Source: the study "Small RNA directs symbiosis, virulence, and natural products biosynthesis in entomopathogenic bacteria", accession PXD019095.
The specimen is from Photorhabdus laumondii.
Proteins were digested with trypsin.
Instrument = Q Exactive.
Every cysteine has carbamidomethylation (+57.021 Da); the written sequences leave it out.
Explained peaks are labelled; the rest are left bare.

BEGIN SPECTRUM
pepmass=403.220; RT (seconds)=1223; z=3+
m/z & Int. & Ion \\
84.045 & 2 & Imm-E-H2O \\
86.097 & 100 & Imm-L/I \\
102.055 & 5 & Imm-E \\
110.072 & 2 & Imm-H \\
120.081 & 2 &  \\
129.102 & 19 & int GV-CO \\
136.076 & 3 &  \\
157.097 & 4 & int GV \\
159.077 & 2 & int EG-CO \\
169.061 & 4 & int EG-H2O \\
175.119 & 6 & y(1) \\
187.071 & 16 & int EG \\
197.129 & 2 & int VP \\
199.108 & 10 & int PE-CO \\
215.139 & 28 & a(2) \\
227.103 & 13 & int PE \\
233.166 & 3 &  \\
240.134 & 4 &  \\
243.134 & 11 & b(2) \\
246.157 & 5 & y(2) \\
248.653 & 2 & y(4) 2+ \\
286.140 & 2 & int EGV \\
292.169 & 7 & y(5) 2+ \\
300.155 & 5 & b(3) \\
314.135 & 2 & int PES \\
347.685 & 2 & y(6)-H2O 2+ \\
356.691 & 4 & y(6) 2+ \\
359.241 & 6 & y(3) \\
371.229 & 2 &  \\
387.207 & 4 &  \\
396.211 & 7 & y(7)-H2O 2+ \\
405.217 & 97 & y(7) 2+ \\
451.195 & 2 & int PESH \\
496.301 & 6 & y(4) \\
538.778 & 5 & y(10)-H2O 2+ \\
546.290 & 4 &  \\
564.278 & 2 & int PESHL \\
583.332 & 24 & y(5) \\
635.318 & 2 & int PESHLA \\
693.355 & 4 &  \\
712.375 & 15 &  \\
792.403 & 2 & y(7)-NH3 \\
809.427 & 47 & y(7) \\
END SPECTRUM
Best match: IEGVPESHLAR
Confidence: 99%
Modifications: none
Explained intensity: 92%
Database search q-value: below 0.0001
Source protein: Periplasmic oligopeptide-binding protein OppA (oppA, A0A6L9JM17)
Residues: 59-69
Species: Photorhabdus laumondii
Precursor neutral mass: 1206.638 Da
Order not fixed by the main ion series: I1-E2